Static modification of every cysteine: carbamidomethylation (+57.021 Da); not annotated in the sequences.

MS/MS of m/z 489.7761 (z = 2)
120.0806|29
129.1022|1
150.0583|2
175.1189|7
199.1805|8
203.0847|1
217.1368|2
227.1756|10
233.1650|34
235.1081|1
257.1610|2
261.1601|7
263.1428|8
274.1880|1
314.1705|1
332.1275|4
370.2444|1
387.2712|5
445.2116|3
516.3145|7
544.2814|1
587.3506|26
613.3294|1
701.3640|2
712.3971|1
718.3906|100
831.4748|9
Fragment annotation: 120.0806 (immonium F); 175.1189 (y1+); 203.0847 (internal-MA); 233.1650 (a2+); 257.1610 (y2-NH3+); 261.1601 (b2+); 274.1880 (y2+); 314.1705 (internal-AEL); 332.1275 (internal-MAE); 370.2444 (y3-NH3+); 387.2712 (y3+); 445.2116 (internal-IMAE); 516.3145 (y4+); 587.3506 (y5+); 701.3640 (y6-NH3+); 718.3906 (y6+); 831.4748 (y7+)
Match: FIMAELVR
Reliability: 99%
PTMs: none | Molecular formula: C45H75N11O11S | Calculated monoisotopic mass: 977.5368 Da | Precursor error: +0.8 ppm | Share of listed intensity explained: 87% | Bond coverage: 7 of 7

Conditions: The peptides result from digestion with trypsin. The instrument was Orbitrap Exploris 480.